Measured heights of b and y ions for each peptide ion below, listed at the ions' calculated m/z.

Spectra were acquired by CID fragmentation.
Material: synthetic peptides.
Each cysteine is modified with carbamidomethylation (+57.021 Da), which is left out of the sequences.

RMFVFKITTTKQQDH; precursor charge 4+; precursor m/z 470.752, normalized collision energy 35
156.077 24 y1+
252.793 6 y6+++
264.114 7 y4++
267.646 2 b4++
270.488 2 b6+++
271.104 10 y2+
286.475 2 y7+++
288.149 3 b2+
328.162 11 y5++
341.181 2 b5++
341.865 3 b8+++
357.852 6 y9+++
378.685 8 y6++
399.162 14 y3+
400.551 8 y10+++
405.228 6 b6++
409.230 2 b10+++
429.209 18 y7++
435.217 24 b3+
449.574 19 y11+++
451.929 23 b11+++
461.770 69 b7++
479.733 26 y8++
482.596 3 y12+++
494.615 5 b12+++
512.294 11 b8++
527.221 31 y4+
531.619 7 y13+++
534.286 67 b4+
536.275 100 y9++
537.301 17 b13+++
562.818 9 b9++
575.643 99 b14+++
600.323 37 y10++
613.342 8 b10++
655.316 14 y5+
673.857 13 y11++
677.389 48 b11++
681.354 77 b5+
723.391 1 y12++
741.419 3 b12++
756.363 8 y6+
796.925 3 y13++
805.448 1 b13++
809.449 22 b6+
857.411 6 y7+
922.533 3 b7+
958.459 4 y8+

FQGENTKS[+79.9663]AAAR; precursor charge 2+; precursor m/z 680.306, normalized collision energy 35
246.156 17 y2+
276.134 39 b2+
317.193 26 y3+
333.156 10 b3+
388.230 67 y4+
392.689 2 y7++
449.711 5 y8++
462.198 15 b4+
486.695 3 b8++
514.232 3 y9++
522.213 2 b9++
542.743 100 y10++
555.229 35 y5+
557.732 16 b10++
576.241 8 b5+
593.250 3 b11++
606.772 6 y11++
683.324 1 y6+
784.371 14 y7+
805.384 61 b7+
898.414 24 y8+
972.382 4 b8+
1027.457 4 y9+
1043.419 4 b9+
1084.478 38 y10+
1114.456 15 b10+
1185.494 11 b11+

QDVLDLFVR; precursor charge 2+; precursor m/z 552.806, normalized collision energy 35
244.093 14 b2+
274.187 36 y2+
343.161 29 b3+
421.256 100 y3+
456.245 7 b4+
534.340 71 y4+
649.367 86 y5+
762.451 71 y6+
861.519 29 y7+